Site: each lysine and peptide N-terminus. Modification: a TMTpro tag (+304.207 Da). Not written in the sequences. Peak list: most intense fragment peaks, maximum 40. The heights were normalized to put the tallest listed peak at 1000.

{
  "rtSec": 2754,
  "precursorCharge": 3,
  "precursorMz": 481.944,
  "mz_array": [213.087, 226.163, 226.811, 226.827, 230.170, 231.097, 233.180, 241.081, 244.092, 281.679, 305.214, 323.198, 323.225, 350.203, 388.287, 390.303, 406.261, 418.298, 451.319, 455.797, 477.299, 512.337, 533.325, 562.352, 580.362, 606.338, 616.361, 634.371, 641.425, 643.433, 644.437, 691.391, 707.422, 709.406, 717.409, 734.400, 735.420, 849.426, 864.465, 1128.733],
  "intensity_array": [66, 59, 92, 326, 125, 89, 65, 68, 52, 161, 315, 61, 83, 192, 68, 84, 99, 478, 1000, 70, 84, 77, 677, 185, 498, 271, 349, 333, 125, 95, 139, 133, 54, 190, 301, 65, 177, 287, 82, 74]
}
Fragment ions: 451.32: y1, 226.16: y1++, 580.36: y2, 709.41: y3, 418.30: b1, 533.33: b2, 634.37: b3, 735.42: b4, 864.47: b5, 562.35: y2-H2O, 281.68: y2-H2O++, 691.39: y3-H2O, 616.36: b3-H2O, 717.41: b4-H2O, 390.30: a1, 707.42: a4, 213.09: TE-H2O internal, 231.10: TE internal, 305.21: cleaved tag
Sequences that fit: {"IDTTEEK": "99%"}
Molecular formula: C50[13C]14H108N10[15N]4O22; Monoisotopic mass: 1442.8114 Da; Explained intensity: 67%; Protein: Pmm protein (pmm, Q6MRQ8); Species: Bdellovibrio bacteriovorus; Neutral mass: 1442.810 Da; Residues the ladder does not order: none

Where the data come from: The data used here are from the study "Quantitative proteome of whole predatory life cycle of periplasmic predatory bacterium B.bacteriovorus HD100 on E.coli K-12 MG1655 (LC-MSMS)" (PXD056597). In terms of species, the sample is from Bdellovibrio bacteriovorus HD100. Experimental condition: strain: HD100 and K-12 MG1655; material: cell pellet; genotype: wild type; medium: Ca/HEPES buffer. The sample was digested using trypsin. Spectra were acquired on Orbitrap Fusion Lumos.